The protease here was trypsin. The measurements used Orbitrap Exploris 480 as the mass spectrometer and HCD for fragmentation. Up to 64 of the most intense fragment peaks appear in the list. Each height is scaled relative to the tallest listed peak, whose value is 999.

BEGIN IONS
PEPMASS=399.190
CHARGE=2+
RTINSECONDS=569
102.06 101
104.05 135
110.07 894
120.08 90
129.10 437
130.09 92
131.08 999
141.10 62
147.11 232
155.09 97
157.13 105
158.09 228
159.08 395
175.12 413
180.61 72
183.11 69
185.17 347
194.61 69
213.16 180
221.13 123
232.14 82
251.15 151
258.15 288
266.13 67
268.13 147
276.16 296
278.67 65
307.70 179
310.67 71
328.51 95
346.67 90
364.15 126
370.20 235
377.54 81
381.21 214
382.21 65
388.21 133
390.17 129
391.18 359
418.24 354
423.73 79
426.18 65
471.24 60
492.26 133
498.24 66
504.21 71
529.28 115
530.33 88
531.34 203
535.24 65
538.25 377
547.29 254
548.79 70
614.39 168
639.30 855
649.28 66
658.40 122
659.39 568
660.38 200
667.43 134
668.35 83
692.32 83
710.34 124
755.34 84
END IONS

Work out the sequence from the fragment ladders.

The precursor at m/z 399.190, charge 2+, has a neutral mass of 796.365 Da.

Start at 19.018 (water plus a proton) and follow the y series from the C-terminus:
y1 147.11: +128.09 = K
y2 276.16: +129.05 = E
y3 391.18: +115.02 = D
y4 538.25: +147.07 = F
y5 639.30: +101.05 = T
y6 710.34: +71.04 = A
Gap between the last y ion and the whole peptide (MH+): 87.03 = S

Match = SATFDEK, mass (calc.) = 796.360 Da.

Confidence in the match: 99%
Assignments:
y1 147.11
y2 276.16
y3 391.18
y4 538.25
y5 639.30
y6 710.34
b2 159.08
y1-H2O 129.10
y1-NH3 130.09
y2-H2O 258.15
y6-H2O 692.32
y6-H2O²⁺ 346.67
b5-H2O 504.21
a2 131.08
int(TFD) 364.15
imm. E 102.06
imm. F 120.08
Likely interfering peptide: HLHM(+15.99)LESVGR (3+, m/z 398.88): y1 175.12, y2 232.14, b2 251.15, b3 388.21, y4 418.24, b4 535.24, y5 547.29